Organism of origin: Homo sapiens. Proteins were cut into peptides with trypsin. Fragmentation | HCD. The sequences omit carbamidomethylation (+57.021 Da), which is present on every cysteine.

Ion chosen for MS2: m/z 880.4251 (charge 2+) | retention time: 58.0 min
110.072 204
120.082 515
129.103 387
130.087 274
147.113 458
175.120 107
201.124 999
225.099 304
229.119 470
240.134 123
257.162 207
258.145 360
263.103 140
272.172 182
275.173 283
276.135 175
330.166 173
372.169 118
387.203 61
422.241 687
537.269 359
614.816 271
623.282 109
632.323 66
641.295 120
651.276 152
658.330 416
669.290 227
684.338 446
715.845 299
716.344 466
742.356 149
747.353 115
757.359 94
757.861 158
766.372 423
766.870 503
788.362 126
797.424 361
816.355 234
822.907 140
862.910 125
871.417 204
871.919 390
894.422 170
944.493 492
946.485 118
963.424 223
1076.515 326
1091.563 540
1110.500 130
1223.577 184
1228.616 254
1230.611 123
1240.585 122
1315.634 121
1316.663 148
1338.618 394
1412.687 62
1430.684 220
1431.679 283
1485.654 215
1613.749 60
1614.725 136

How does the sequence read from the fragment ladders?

With m/z 880.4251 and charge 2+, the precursor has a neutral mass of 1758.836 Da.

y ladder, starting at 19.018 for water plus a proton, read from the C-terminus:
y1 147.113: +128.095 = K
y2 275.173: +128.060 = Q
y3 422.241: +147.068 = F
y4 537.269: +115.028 = D
y5 684.338: +147.069 = F
y6 797.424: +113.086 = L/I
y7 944.493: +147.069 = F
y8 1091.563: +147.070 = F
y9 1228.616: +137.053 = H
y11 1430.684: +202.068 = perhaps A + M, or D + S (order unknown)
Last y ion to whole peptide (MH+): 329.16 = residues not identified by this step

b ions, from the N-terminus, starting at a proton (1.007):
b2 229.119: +228.112 = perhaps D + L/I, or E + V, or M + P (order unknown)
b3 330.166: +101.047 = T
b(n) 669.290: +339.124 = residues not identified by this step
b(n) 816.355: +147.065 = F
b(n) 963.424: +147.069 = F
b(n) 1076.515: +113.091 = L/I
b(n) 1223.577: +147.062 = F
b(n) 1338.618: +115.041 = D
b(n) 1613.749: +275.131 = perhaps F + Q, or K + M(+15.99) (order unknown)
End of the b ladder to MH+ - H2O: 128.08 = K

These steps get as far as (228.112 Da)T(202.068 Da)HFFLFDFQK, leaving the gaps open. Any L could be I.

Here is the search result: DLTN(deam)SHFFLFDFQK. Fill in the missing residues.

Gap 228.112 -> DL (228.111)
Gap 202.068 -> N(deam)S (202.059)
Peptide mass: 1758.825 Da (calculated).

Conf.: 0.99
Identified fragments:
110.072,imm(H)
120.082,imm(F)
129.103,y_1-H2O+
130.087,y_1-NH3+
147.113,y_1+
201.124,a_2+
225.099,internal-SH
229.119,b_2+
257.162,y_2-H2O+
258.145,y_2-NH3+
263.103,internal-FD
275.173,y_2+
276.135,internal-FQ
330.166,b_3+
372.169,internal-SHF
422.241,y_3+
537.269,y_4+
614.816,y_9++
641.295,a_6+
651.276,b_6-H2O+
658.330,y_10++
669.290,b_6+
684.338,y_5+
715.845,y_11++
716.344,y_11++ iso1
757.359,y_12-H2O++
757.861,y_12-NH3++
766.372,y_12++
766.870,y_12++ iso1
788.362,a_7+
797.424,y_6+
816.355,b_7+
822.907,y_13++
871.417,p-H2O++
871.919,p-NH3++
944.493,y_7+
963.424,b_8+
1076.515,b_9+
1091.563,y_8+
1223.577,b_10+
1228.616,y_9+
1338.618,b_11+
1412.687,y_11-H2O+
1430.684,y_11+
1431.679,y_11+ iso1
1613.749,b_13+